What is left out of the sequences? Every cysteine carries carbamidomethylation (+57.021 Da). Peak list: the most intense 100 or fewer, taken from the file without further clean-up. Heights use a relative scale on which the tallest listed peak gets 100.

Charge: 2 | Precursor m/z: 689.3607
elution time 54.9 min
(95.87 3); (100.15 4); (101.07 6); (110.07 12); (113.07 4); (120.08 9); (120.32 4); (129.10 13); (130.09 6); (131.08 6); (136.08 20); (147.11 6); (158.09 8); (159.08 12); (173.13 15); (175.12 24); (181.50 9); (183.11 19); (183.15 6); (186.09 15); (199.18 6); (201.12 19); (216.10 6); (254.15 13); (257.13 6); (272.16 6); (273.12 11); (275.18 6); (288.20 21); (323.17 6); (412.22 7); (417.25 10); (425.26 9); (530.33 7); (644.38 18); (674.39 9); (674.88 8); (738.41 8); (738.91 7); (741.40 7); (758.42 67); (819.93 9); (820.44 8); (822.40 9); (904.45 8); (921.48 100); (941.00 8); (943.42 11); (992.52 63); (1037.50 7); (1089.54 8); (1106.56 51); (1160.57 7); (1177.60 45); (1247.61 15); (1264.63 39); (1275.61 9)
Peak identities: internal SA-CO 131.08 | Imm-Y 136.08 | y1-NH3 158.09 | internal SA 159.08 | a2 173.13 | y1 175.12 | b2-H2O 183.11 | internal AN 186.09 | b2 201.12 | b3-H2O 254.15 | internal ANA 257.13 | b3 272.16 | internal SAN 273.12 | y2 288.20 | y3 417.25 | y4 530.33 | y5 644.38 | y6 758.42 | y7-NH3 904.45 | y7 921.48 | y8 992.52 | y9-NH3 1089.54 | y9 1106.56 | y10-NH3 1160.57 | y10 1177.60 | y11-NH3 1247.61 | y11 1264.63
Top hit: ISANAYNNLEIR, very high
Formula: C59H96N18O20
Theoretical neutral mass: 1376.7048 Da
Error: +1.5 ppm
Bond coverage: 11 of 11
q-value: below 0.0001
Residues the ladder does not order: none

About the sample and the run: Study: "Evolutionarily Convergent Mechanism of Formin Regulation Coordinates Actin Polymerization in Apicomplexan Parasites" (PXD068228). Taxon: Toxoplasma gondii ME49. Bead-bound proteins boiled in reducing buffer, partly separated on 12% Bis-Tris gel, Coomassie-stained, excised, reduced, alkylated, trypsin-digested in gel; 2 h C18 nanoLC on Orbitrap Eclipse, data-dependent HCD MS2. Sample details: strain: ME49; extract: in-gel tryptic digest. The digest was prepared with trypsin. Spectra from Orbitrap Eclipse.